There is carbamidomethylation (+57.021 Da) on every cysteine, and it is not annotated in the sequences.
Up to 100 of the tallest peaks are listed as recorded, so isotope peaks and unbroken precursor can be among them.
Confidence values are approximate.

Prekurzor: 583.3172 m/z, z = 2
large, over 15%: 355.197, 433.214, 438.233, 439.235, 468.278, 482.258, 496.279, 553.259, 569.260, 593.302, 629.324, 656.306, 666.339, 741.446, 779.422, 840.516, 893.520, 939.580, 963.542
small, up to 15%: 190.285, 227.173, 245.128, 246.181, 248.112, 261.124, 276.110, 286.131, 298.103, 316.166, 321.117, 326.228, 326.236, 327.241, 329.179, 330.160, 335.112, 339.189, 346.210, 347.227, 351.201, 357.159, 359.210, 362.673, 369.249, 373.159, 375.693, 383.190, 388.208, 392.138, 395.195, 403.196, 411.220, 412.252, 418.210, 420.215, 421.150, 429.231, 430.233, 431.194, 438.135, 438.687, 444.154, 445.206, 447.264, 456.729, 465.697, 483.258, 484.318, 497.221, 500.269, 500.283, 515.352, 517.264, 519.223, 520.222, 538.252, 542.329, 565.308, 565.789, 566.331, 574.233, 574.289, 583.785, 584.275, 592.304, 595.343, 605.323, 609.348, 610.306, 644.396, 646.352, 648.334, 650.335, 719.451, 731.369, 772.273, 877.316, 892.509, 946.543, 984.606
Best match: AMALLIDSFGK
Probability: 99%
Next best: nothing close
Mods: none
Theoretical neutral mass: 1164.6213 Da
Protein: Protein S100 (LOC116047322, A0A8C9YWZ9)
Residues: 7-17
Neutral mass: 1164.620 Da
Residues whose order the peaks leave open: A1-M2, F9-K11
Peak identities: y(7) = 779.422; y(6) = 666.339; y(5) = 553.259; y(9) = 963.542; y(4) = 438.233; y(4) 13C = 439.235; int LIDS = 429.231; int MAL = 316.166; y(4)-H2O = 420.215; y(6)-H2O = 648.334; y(3) = 351.201; y(8) = 892.509; b(5) = 500.283

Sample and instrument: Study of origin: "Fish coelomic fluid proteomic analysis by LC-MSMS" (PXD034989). The peptides come from proteins digested with trypsin. Measurements were performed with timsTOF Pro as the instrument.